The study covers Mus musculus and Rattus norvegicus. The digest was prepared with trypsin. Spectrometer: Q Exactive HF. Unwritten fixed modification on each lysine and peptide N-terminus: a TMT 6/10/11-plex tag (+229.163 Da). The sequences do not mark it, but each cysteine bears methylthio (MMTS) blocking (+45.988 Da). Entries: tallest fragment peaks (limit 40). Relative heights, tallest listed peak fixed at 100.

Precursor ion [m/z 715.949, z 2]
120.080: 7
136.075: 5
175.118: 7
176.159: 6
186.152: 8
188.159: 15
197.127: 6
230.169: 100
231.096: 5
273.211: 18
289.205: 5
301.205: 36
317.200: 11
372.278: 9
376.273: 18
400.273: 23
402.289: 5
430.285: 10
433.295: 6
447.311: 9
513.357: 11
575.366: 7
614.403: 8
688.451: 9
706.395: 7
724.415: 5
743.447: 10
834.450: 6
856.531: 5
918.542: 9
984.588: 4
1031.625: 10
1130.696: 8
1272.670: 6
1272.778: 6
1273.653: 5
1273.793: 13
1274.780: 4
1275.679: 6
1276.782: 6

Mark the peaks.
m/z 376.273: y1
m/z 447.311: y2
m/z 575.366: y3
m/z 688.451: y4
m/z 918.542: y6
m/z 1031.625: y7
m/z 1130.696: y8
m/z 301.205: b1
m/z 400.273: b2
m/z 513.357: b3
m/z 614.403: b4
m/z 743.447: b5
m/z 856.531: b6
m/z 984.588: b7
m/z 430.285: y2-17
m/z 273.211: a1
m/z 372.278: a2
m/z 231.096: int(TE)
m/z 230.169: whole tag

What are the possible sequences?
AVLTELQAK [99%]